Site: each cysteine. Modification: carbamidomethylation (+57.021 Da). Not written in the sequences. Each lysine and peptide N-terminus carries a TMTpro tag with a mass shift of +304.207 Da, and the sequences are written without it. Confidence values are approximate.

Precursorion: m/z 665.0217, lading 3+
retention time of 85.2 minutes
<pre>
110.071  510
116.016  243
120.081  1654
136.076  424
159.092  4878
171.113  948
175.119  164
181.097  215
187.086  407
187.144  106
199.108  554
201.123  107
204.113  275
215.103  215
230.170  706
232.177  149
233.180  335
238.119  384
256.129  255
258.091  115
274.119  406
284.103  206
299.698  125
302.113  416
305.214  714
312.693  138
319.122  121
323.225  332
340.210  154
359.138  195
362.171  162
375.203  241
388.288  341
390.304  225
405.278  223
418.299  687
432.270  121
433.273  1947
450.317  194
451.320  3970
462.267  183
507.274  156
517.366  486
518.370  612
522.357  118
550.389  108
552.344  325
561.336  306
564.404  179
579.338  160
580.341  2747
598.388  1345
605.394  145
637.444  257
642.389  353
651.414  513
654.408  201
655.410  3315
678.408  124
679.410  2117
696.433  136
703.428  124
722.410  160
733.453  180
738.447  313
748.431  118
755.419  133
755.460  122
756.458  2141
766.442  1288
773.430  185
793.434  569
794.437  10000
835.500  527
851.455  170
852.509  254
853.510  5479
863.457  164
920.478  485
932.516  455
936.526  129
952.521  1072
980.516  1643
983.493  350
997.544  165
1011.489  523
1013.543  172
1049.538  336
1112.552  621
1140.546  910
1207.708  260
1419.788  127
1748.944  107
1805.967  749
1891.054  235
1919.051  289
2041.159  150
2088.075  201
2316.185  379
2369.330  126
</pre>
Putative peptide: QFVDWCPTGFK (prob. 99%)
PTMs: only the fixed ones
Chemical formula: C81[13C]14H139N17[15N]4O23S
Monoisotopic mass: 1992.0424 Da
Error: +0.4 ppm
Explained intensity: 76%
Backbone bonds with an ion: 10 of 10
Cleavage: one end was not made by the enzyme
Residues the ladder does not order: none
Labelled peaks: y1+ (451.32), y2+ (598.39), y2++ (299.70), y3+ (655.41), y4+ (756.46), y5+ (853.51), y6+ (1013.54), y6++ (507.27), b1+ (433.27), b2+ (580.34), b3+ (679.41), b4+ (794.44), b5+ (980.52), b6+ (1140.55), y4-H2O+ (738.45), y5-H2O+ (835.50), a1+ (405.28), a2+ (552.34), a3+ (651.41), a4+ (766.44), a5+ (952.52), a6+ (1112.55), int(PT-CO) (171.11), int(PT-H2O) (181.10), int(PT) (199.11), int(VD) (215.10), int(PTG-H2O) (238.12), int(PTG) (256.13), int(CP) (258.09), int(DW-CO) (274.12), int(DW) (302.11), int(CPT) (359.14), int(FVD) (362.17), Imm-F (120.08), Imm-W (159.09), tag ion (305.21)

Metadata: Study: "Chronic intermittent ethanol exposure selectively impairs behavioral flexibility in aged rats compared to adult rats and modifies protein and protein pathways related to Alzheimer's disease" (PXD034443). organism=Rattus norvegicus. The peptides come from proteins digested with trypsin. Run on Q Exactive HF.